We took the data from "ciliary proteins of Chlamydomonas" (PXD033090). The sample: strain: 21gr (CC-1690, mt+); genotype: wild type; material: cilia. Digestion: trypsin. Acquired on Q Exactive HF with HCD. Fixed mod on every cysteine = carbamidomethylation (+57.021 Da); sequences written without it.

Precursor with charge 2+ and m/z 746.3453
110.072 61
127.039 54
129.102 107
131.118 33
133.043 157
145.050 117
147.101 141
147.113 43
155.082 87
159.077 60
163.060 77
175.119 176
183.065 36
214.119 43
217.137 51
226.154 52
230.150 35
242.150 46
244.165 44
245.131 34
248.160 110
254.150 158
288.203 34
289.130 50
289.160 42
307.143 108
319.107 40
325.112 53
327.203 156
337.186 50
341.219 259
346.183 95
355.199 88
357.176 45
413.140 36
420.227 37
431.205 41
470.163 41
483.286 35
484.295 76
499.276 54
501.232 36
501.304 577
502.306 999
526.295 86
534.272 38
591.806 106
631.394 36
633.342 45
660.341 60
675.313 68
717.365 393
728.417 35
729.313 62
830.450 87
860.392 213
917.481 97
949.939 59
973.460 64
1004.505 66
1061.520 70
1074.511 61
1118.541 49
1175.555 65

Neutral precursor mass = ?
It comes to 1490.676 Da, via (m/z − 1.00728) × 2.

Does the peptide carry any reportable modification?
No, none.

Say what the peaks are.
175.119,y1
289.160,y3
346.183,y4
660.341,y8
717.365,y9
830.450,y10
917.481,y11
1004.505,y12
1061.520,y13
1118.541,y14
1175.555,y15
413.140,b6-18
470.163,b7-18

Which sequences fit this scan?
{"SDGGGGGSSIGGGSIGGGR": 0.99}

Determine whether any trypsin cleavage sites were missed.
No site was missed.